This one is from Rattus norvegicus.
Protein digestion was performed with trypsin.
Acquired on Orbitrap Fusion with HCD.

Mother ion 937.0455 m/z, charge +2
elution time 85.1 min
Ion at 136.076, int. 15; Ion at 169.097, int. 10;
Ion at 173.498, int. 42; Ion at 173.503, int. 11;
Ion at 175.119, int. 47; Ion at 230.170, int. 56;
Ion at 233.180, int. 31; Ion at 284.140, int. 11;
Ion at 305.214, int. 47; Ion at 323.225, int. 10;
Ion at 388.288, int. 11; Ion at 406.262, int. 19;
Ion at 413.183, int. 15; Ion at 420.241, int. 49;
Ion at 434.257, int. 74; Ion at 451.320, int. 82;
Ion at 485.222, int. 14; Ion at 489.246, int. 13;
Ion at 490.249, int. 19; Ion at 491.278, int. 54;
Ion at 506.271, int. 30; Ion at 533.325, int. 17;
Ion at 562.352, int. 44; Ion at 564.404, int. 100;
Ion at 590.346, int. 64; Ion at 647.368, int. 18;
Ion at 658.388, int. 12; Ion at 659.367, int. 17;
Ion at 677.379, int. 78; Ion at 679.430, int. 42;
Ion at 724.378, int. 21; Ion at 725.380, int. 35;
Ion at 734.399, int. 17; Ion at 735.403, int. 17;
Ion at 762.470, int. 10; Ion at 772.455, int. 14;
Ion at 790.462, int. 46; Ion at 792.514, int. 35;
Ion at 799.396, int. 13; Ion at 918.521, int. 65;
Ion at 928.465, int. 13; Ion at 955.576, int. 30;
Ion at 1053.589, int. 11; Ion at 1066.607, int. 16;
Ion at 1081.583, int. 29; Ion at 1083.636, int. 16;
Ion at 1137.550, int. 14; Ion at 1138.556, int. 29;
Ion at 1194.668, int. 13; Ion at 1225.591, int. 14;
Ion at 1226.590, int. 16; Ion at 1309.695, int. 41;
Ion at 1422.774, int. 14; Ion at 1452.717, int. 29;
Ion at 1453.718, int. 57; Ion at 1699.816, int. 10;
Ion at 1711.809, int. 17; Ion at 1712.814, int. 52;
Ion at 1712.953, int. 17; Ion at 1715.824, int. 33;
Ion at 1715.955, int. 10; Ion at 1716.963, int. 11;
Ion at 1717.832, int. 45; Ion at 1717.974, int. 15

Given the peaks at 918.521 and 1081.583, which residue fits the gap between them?
The observed gap, 163.062, agrees with the residue mass of tyrosine (Y), 163.063.

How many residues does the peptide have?
Its length is 11 residues.

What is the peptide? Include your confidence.
#1 [TMTpro]-EGVSIQYLDLK[TMTpro], 99%

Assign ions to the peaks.
136.076 [imm(Y)], 305.214 [cleaved tag], 406.262 [a1], 434.257 [b1], 451.320 [y1], 491.278 [b2], 562.352 [a3], 564.404 [y2], 590.346 [b3], 659.367 [b4-H2O], 677.379 [b4], 679.430 [y3], 762.470 [a5], 772.455 [b5-H2O], 790.462 [b5], 792.514 [y4], 918.521 [b6], 955.576 [y5], 1053.589 [a7], 1066.607 [y6-NH3], 1081.583 [b7], 1083.636 [y6], 1194.668 [b8], 1309.695 [b9], 1422.774 [b10]

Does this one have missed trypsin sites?
Zero missed sites.

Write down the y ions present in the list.
y1, y2, y3, y4, y5 and y6.

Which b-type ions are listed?
b1, b2, b3, b4, b5, b6, b7, b8, b9 and b10.